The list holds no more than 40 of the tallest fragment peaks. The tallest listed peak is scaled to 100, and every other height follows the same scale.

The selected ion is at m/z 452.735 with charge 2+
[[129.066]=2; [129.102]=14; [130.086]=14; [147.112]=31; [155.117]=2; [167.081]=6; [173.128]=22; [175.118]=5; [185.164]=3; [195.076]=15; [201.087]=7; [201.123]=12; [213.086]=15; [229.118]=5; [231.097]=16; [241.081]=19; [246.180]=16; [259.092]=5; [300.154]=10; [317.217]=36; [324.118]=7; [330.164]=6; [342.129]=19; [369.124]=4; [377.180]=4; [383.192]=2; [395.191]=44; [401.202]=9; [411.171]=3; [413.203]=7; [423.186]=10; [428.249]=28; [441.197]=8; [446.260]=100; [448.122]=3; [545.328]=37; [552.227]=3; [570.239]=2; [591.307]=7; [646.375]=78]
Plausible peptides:
1. EETVEAVK - 0.99
Mods: none | Formula: C38H65N9O16 | Share of listed intensity explained: 78% | Backbone bonds with an ion: 6 of 7 | Measured neutral mass: 903.455 Da | Order not fixed by the main ion series: none
Marked peaks:
m/z 446.260: y4
m/z 646.375: y6
m/z 545.328: y5
m/z 317.217: y3
m/z 147.112: y1
m/z 428.249: y4-H2O
m/z 173.128: int TV-CO
m/z 342.129: b3-H2O
m/z 241.081: b2-H2O
m/z 231.097: a2
m/z 246.180: y2
m/z 129.102: y1-H2O
m/z 130.086: y1-NH3
m/z 201.123: int TV
m/z 300.154: int VEA
m/z 401.202: int TVEA
m/z 441.197: b4-H2O
m/z 201.087: int EA
m/z 330.164: int ETV
m/z 229.118: int VE
m/z 259.092: b2
m/z 570.239: b5-H2O

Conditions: Species: Arabidopsis thaliana. Digestion was done with trypsin. Instrument: Q Exactive. Fragment m/z values are singly charged equivalents where a charge could be assigned, and as recorded otherwise.